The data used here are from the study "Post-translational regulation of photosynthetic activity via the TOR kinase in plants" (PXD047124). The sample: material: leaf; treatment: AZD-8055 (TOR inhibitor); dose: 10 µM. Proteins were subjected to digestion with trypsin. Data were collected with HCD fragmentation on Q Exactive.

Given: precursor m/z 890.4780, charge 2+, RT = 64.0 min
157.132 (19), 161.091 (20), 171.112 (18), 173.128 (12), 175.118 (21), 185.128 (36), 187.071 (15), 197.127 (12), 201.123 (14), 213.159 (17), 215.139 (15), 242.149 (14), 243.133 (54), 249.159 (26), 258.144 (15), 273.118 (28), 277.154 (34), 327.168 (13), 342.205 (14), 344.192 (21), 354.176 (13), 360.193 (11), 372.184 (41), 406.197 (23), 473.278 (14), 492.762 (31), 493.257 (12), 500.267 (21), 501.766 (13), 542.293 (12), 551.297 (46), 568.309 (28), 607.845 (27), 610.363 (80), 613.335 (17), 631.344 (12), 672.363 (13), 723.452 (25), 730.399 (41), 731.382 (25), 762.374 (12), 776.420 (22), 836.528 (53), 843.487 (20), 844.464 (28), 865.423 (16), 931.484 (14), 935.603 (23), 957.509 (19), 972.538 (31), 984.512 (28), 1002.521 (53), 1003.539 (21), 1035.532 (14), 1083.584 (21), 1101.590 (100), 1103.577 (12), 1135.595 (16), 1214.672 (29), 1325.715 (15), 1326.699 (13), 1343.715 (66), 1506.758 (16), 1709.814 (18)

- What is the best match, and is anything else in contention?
  VGSGAPVYLSAVLEYLAA
Certainty: 99%

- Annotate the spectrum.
  - b12, 1101.590
- b14, 1343.715
- b11, 1002.521
- b5, 372.184
- b13, 1214.672
- b7, 568.309
- b11-H2O, 984.512
- int(GSGA), 273.118
- int(LEY), 406.197
- a5, 344.192
- b12-H2O, 1083.584
- y2, 161.091
- b14-H2O, 1325.715
- int(SAV), 258.144
- int(PVYL), 473.278
- b10, 931.484
- b5-H2O, 354.176
- int(PVYLSA), 631.344
- int(PVY), 360.193

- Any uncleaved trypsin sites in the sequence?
  Zero.

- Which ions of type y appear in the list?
  y2.